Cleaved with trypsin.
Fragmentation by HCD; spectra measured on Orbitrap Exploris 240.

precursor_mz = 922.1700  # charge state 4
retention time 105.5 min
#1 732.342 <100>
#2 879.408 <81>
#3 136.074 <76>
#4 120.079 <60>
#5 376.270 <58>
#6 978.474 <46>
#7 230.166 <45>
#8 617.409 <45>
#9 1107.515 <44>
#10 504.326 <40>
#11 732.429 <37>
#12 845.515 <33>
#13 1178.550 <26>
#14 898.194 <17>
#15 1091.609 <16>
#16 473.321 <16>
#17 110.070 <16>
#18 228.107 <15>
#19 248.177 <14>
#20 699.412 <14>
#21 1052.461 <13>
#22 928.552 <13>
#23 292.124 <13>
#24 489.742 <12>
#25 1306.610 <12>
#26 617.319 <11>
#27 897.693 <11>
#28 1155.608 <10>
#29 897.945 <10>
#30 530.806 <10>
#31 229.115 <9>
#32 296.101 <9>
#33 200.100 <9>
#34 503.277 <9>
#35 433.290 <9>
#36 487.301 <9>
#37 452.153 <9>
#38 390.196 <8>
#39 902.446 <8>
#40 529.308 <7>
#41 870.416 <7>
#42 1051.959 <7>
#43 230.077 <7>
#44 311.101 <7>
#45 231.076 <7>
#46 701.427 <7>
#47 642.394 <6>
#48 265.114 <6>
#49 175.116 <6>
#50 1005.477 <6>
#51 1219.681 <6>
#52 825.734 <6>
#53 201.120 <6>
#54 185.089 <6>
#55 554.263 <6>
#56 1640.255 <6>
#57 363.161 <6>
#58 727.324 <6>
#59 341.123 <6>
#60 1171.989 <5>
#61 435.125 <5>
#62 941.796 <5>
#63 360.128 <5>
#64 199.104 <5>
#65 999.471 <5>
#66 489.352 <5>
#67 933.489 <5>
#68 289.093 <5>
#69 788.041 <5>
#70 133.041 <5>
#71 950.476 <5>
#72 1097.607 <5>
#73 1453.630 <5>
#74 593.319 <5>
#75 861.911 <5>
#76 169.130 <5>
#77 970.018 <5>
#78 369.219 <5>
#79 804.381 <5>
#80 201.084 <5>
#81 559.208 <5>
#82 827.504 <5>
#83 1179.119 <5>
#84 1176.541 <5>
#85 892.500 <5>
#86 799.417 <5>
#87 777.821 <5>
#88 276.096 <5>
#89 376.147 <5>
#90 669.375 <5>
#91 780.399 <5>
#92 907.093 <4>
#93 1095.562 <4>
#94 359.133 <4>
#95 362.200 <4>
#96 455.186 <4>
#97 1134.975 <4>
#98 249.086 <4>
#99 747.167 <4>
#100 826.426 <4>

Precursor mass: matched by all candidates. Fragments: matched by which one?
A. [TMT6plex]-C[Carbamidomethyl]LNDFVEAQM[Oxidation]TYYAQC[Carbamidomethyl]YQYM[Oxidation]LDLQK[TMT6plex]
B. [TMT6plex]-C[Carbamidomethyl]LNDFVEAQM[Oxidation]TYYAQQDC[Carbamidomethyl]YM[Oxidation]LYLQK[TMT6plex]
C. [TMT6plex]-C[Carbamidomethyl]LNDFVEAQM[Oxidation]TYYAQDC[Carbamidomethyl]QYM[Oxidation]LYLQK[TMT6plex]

A = [TMT6plex]-C[Carbamidomethyl]LNDFVEAQM[Oxidation]TYYAQC[Carbamidomethyl]YQYM[Oxidation]LDLQK[TMT6plex]. Matched b and y ions stand at 14 for A, 12 for B and 12 for C.

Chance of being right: 99%
Fragment annotation: 120.079: imm(F), 133.041: imm(C(cam)), 136.074: imm(Y), 200.100: int. AQ, 201.084: int. EA, 201.120: int. VE-CO, 229.115: int. VE, 230.166: cleaved tag, 231.076: int. M[Oxidation]T-H2O, 249.086: int. M[Oxidation]T, 265.114: int. TY, 276.096: int. QM[Oxidation], 289.093: int. QC[Carbamidomethyl], 292.124: int. YQ, 311.101: int. YM[Oxidation], 360.128: int. AQC[Carbamidomethyl], 362.200: a1, 363.161: int. YAQ, 376.147: int. M[Oxidation]LD, 376.270: y1, 390.196: b1, 452.153: int. QC[Carbamidomethyl]Y, 455.186: int. YQY, 487.301: y2-NH3, 503.277: b2, 504.326: y2, 617.319: b3, 617.409: y3, 732.342: b4, 732.429: y4, 827.504: y5-H2O, 845.515: y5, 879.408: b5, 928.552: y6-CH4SO, 950.476: a6, 978.474: b6, 1091.609: y7-CH4SO, 1107.515: b7, 1155.608: y7, 1178.550: b8, 1306.610: b9, 1453.630: b10